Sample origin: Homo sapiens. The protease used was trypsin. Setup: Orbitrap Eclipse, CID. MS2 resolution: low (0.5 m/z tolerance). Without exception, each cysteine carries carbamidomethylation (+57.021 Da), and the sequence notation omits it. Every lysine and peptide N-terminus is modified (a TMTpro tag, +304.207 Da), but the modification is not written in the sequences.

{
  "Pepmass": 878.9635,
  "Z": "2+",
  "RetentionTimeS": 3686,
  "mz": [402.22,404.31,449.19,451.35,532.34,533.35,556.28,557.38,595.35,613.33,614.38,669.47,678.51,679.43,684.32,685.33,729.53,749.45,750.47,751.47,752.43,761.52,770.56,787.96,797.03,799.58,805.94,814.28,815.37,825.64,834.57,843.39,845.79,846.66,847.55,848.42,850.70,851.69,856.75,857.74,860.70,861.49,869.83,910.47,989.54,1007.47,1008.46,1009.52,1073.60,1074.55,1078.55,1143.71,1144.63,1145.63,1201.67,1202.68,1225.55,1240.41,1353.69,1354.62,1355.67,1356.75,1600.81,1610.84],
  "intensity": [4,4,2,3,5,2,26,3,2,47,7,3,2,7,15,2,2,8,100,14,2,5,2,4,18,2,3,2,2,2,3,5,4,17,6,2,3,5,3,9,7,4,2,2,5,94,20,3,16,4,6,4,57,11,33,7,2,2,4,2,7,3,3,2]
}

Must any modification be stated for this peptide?
Nope.

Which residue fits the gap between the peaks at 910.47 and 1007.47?
Gap of 97.00 observed, consistent with residue mass 97.05 for proline (P).

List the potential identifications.
* VQFAPPEAGPGPSAQ (99%)

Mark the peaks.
{"b4": 750.47, "y11": 1007.47, "b8": 1144.63, "y7": 613.33, "b9": 1201.67, "y6": 556.28, "y11 isotope": 1008.46, "b7": 1073.60, "y8": 684.32, "b4 isotope": 751.47, "b8 isotope": 1145.63, "b11": 1355.67, "b3": 679.43, "y7 isotope": 614.38, "b9 isotope": 1202.68, "y12": 1078.55, "b5": 847.55, "y11-H2O": 989.54, "b2": 532.34, "y14": 1353.69, "b7 isotope": 1074.55, "b1": 404.31, "y4": 402.22, "y6 isotope": 557.38, "b11 isotope": 1356.75, "y8 isotope": 685.33, "y13": 1225.55, "y10": 910.47, "b2 isotope": 533.35, "b14": 1610.84, "y14 isotope": 1354.62, "y7-H2O": 595.35, "b5 isotope": 848.42}

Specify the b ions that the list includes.
b1, b2, b3, b4, b5, b7, b8, b9, b11 and b14.

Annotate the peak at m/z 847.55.
The peak at m/z 847.55 is assigned to b5, which represents the first 5 residues (VQFAP), charge 1+.

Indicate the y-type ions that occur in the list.
y4, y6, y7, y8, y10, y11, y12, y13 and y14.